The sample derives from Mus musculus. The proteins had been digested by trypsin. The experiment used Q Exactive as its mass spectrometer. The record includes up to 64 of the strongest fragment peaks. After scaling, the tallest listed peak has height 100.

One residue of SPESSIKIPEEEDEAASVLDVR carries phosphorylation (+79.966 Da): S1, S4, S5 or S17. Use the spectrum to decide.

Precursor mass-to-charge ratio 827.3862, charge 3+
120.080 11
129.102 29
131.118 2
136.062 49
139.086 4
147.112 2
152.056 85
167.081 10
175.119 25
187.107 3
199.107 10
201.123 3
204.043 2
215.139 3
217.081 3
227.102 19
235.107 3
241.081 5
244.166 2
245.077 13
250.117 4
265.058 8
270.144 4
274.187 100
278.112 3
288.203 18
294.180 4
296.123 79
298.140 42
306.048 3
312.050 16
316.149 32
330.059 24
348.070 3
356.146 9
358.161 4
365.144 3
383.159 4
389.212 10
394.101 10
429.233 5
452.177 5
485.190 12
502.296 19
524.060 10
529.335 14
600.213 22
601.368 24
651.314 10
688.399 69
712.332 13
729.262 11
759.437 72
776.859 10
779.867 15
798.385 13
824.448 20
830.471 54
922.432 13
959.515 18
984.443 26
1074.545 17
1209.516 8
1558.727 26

The ions b2 at 265.058 and b3 at 394.101 fit S1 and not S4. The observation of b2 at 265.058 and b3 at 394.101 is consistent with S1 and inconsistent with S5. On the basis of y6 at 688.399, y7 at 759.437 and y8 at 830.471, the site that fits is S1, not S17. The site is S1, and the peptide is written S(+79.97)PESSIKIPEEEDEAASVLDVR.

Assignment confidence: 99%
Fragment assignments: b2-H3PO4 (167.08); y1 (175.12); int(SV) (187.11); int(PE-CO) (199.11); int(SI) (201.12); int(ES) (217.08); int(PE) (227.10); int(ED) (245.08); b2 (265.06); y2 (274.19); b3-H3PO4 (296.12); int(PEE) (356.15); b4-H3PO4 (383.16); y3 (389.21); b3 (394.10); int(PEEE) (485.19); y4 (502.30); int(PEEED) (600.21); y5 (601.37); y6 (688.40); b13-H3PO4++ (712.33); int(PEEEDE) (729.26); y7 (759.44); b14-H3PO4++ (776.86); y14++ (779.87); b8-H3PO4 (824.45); y8 (830.47); b8 (922.43); y9 (959.52); y10 (1074.55); y14 (1558.73)